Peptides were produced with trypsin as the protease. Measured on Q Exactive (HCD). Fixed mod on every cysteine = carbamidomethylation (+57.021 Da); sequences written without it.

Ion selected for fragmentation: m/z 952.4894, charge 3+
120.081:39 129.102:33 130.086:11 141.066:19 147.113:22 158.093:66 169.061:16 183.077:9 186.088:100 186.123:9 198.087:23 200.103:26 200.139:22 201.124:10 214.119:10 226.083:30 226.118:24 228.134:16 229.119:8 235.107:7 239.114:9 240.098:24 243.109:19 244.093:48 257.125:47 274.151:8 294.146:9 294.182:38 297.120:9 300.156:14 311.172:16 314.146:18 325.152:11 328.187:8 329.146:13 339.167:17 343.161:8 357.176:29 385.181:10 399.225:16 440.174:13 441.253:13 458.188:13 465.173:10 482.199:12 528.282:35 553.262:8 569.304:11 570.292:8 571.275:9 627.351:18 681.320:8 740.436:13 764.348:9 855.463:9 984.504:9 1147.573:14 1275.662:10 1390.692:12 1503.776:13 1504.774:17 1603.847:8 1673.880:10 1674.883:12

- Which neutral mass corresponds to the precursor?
  2854.446 Da, obtained as 3 × (m/z − 1.00728).

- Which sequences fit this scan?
  * NAAQNIENVDIAVLDKYEDIVSFFK | confident, 99%

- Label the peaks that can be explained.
  y1 (147.113); y2 (294.182); y3 (441.253); y4 (528.282); y5 (627.351); y6 (740.436); y7 (855.463); y8 (984.504); y9 (1147.573); y10 (1275.662); y11 (1390.692); y12 (1503.776); y14 (1673.880); b2 (186.088); b3 (257.125); b4 (385.181); y1-H2O (129.102); y1-NH3 (130.086); b2-NH3 (169.061); b3-H2O (239.114); b3-NH3 (240.098); b5-NH3 (482.199); a2 (158.093); internal NV-CO (186.123); internal AQ (200.103); internal NI-CO (200.139); internal DI-CO (201.124); internal NV (214.119); internal EN-H2O (226.083); internal NI (228.134); internal DI (229.119); internal SF (235.107); internal QN (243.109); internal EN (244.093); internal DIA (300.156); internal AQN (314.146); internal ENV-H2O (325.152); internal VDI (328.187); internal NVD (329.146); internal NIE-H2O (339.167); internal ENV (343.161); internal NIE (357.176); internal VDIA (399.225); internal ENVD (458.188); F immonium (120.081); y12+i (1504.774); y14+i (1674.883)